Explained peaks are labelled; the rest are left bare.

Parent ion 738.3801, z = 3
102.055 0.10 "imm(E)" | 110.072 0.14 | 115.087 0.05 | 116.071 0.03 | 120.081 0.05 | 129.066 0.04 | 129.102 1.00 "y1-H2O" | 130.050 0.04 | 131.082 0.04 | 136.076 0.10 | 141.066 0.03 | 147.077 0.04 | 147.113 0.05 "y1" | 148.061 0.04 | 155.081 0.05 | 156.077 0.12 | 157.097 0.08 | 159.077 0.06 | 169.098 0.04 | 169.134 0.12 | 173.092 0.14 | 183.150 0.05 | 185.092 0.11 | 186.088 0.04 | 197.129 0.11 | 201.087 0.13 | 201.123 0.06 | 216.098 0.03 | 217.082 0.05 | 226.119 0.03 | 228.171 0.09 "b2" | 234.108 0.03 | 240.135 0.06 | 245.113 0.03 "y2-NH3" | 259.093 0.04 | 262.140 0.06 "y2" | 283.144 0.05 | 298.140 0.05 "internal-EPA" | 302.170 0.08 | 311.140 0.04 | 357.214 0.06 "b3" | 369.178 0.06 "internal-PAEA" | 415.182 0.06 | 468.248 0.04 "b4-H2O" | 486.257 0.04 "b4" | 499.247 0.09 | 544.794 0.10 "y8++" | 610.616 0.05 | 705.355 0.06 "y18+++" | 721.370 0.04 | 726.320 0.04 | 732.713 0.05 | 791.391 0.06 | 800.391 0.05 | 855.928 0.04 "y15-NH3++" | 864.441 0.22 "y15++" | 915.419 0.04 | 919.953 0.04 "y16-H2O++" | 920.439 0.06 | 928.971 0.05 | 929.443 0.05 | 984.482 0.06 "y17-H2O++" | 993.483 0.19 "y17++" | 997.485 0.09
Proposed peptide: VKEEPAEAVGDWRKNIEDK (90%)
Chemical formula: C96H153N27O33; Calculated mass: 2212.1124 Da; Share of listed intensity explained: 44%; Backbone bonds with an ion: 7 of 18; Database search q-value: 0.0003; From protein: Troponin I (B9VJM2); Residues: 143-161; Order not fixed by the main ion series: P5-D11, W12-E17

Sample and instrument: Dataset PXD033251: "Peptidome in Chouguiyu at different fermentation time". The sample was sourced from Siniperca chuatsi. A protease was not used on the sample before the peptides were measured. For these measurements the instrument was Q Exactive HF and fragmentation was done by HCD.